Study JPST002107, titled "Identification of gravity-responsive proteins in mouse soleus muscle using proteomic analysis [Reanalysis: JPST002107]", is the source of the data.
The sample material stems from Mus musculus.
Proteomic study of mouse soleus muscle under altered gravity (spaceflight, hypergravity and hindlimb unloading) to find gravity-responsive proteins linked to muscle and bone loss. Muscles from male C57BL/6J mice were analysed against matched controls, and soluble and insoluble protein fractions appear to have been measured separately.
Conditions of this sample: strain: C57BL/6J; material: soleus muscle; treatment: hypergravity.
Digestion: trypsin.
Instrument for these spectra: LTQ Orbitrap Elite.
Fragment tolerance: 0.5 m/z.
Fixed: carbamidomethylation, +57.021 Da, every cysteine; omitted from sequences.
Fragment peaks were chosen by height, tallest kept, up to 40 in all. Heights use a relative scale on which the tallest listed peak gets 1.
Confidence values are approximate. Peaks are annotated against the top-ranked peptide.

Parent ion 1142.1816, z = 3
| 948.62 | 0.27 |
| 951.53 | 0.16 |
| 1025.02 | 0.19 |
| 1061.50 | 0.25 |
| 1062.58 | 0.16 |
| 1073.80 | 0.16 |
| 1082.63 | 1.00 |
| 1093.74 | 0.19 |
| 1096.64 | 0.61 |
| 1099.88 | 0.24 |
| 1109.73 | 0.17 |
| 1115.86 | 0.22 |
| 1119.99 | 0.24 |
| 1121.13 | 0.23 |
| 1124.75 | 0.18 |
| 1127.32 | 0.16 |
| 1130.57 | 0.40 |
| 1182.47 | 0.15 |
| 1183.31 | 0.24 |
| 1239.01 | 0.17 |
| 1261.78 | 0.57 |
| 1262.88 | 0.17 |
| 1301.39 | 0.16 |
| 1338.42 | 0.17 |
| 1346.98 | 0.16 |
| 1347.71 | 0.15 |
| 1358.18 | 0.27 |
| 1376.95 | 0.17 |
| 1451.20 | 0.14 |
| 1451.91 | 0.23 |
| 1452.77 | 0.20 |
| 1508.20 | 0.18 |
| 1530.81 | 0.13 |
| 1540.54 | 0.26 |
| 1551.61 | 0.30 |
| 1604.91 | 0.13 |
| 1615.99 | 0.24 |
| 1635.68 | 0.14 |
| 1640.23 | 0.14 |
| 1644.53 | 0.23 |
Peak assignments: 948.62 -> y9, 1061.50 -> y10 +L, 1261.78 -> y12 +AE, 1376.95 -> y13 +D, 1115.86 -> y19²⁺, 1301.39 -> y22²⁺ +QEN, 1358.18 -> y23²⁺ +N, 1451.20 -> y24²⁺ +W, 1551.61 -> y26²⁺ +SL, 1615.99 -> y27²⁺ +E, 1644.53 -> y28²⁺ +G, 1096.64 -> y28³⁺, 951.53 -> b15²⁺, 1025.02 -> b16²⁺ +F, 1082.63 -> b17²⁺ +D, 1182.47 -> b19²⁺ +AE, 1073.80 -> b17-H2O²⁺, 1338.42 -> b22-H2O²⁺, 1530.81 -> b26-H2O²⁺, 1062.58 -> y10 isotope, 1262.88 -> y12 isotope
Peptide: HGESLWNQENRFCGWFDAELSEKGAEEAK 90%
PTMs: only the fixed ones | Formula: C149H214N42O50S | Theoretical neutral mass: 3423.5215 Da | Intensity explained: 60% | Measured neutral mass: 3423.523 Da | Residues whose order the peaks leave open: S4-L5, Q8-N10, R11-W15, A18-E19, S21-K29